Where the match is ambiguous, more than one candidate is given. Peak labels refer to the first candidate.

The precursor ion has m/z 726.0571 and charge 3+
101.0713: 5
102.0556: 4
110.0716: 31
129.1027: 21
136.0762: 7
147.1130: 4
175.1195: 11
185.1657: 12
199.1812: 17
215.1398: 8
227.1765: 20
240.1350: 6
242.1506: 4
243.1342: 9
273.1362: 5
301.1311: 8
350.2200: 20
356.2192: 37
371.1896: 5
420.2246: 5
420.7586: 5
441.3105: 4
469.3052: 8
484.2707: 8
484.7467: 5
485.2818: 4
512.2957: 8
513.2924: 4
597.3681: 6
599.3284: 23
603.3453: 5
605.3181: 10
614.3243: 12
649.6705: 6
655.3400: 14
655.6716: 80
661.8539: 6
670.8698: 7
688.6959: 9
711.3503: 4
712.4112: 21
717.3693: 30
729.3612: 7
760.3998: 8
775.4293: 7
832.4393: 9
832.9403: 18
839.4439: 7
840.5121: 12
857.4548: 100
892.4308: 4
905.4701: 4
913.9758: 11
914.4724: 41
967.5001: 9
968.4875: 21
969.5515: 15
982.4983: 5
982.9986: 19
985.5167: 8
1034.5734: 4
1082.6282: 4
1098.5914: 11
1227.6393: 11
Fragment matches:
m/z 110.07: H immonium
m/z 599.33: y5
m/z 712.41: y6
m/z 350.22: b3
m/z 832.94: b14²⁺
m/z 969.55: y8
m/z 655.34: y16³⁺
m/z 185.17: a2
m/z 840.51: y7
m/z 913.98: y15²⁺
m/z 175.12: y1
m/z 832.44: y14²⁺
m/z 512.30: y4
m/z 729.36: b6
m/z 136.08: Y immonium
m/z 420.76: y7²⁺
m/z 982.50: y16²⁺
m/z 102.06: E immonium
m/z 485.28: y8²⁺
m/z 1082.63: y9
m/z 905.47: y15-NH3²⁺
m/z 892.43: b7
m/z 711.35: b6-H2O
Best match: LVHYDTYTTIEKISHLSR [high, 99%]
PTMs: none
Elemental formula: C98H154N26O30
Monoisotopic mass: 2175.1324 Da
Mass error: +7.8 ppm
Explained intensity: 30%
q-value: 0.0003
Protein: DRTGG domain-containing protein (SAMN02745219_01242, A0A1M6EMC6)
Location: 301-318

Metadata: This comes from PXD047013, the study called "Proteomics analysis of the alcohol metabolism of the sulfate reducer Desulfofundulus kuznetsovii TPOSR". Sample species: Desulfofundulus sp. TPOSR. Sample details: strain: TPOSR (DSM 110707); genome: GCF_011393055.1; material: cells; treatment: lactate (20 mM) as electron donor; time: mid-exponential phase. Digestion: trypsin. Mass spectrometer Orbitrap Exploris 480, fragmentation HCD.